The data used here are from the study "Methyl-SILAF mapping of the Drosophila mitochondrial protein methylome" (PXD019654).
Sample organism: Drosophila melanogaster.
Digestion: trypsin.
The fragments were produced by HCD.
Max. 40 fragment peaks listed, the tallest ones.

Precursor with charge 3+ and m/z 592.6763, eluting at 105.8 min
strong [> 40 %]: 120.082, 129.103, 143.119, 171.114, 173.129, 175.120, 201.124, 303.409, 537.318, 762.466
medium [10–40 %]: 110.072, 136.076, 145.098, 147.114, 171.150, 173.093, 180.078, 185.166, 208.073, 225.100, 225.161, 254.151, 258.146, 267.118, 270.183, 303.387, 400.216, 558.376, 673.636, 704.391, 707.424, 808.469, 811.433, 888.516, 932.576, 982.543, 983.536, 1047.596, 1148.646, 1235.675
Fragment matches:
mz,ion
175.120,y1
558.376,y5
762.466,y7
932.576,y9
1047.596,y10
1148.646,y11
1235.675,y12
704.391,y14 2+
171.114,b2
270.183,b3
143.119,a2
120.082,Imm-F
ID: VAVVTASTDGIGFAIAKR
Certainty: 99%
Modified residues: none | Formula: C79H134N22O24 | Theoretical neutral mass: 1774.9941 Da | Error: +7.3 ppm | Intensity explained: 34% | Bonds covered: 10 of 17 | Order not fixed by the main ion series: V1-A2, T5-A6, G10-I11, G12-F13, A14-K17